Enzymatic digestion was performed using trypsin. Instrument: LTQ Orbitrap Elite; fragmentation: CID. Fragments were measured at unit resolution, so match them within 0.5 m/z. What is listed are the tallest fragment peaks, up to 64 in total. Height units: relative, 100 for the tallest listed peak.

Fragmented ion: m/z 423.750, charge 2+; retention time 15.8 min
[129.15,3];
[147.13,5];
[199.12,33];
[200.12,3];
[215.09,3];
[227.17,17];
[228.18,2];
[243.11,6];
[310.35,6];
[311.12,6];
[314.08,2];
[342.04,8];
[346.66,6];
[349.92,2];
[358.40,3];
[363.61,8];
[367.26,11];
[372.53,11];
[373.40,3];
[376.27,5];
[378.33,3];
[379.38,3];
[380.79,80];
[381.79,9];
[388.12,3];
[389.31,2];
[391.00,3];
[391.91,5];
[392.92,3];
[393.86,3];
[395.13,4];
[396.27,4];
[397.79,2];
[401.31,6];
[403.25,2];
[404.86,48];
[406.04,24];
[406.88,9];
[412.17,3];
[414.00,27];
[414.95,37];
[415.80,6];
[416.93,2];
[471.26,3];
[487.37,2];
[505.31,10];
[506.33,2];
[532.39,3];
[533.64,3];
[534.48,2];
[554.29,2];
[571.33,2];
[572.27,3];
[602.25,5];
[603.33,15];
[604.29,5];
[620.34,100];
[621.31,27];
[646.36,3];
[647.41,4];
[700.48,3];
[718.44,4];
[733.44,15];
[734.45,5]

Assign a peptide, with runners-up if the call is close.
LLDETKK (firm)

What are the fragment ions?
[(129.15, "y1-18"), (147.13, "y1"), (199.12, "a2"), (227.17, "b2"), (367.26, "y6^2"), (376.27, "y3"), (414.95, "precursor-18^2"), (471.26, "b4"), (487.37, "y4-18"), (505.31, "y4"), (506.33, "y4+i"), (554.29, "b5-18"), (572.27, "b5"), (603.33, "y5-17"), (604.29, "y5-17+i"), (620.34, "y5"), (621.31, "y5+i"), (700.48, "b6"), (733.44, "y6"), (734.45, "y6+i")]

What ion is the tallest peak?
m/z 620.34 corresponds to y5, i.e. the last 5 residues (DETKK), charge 1+.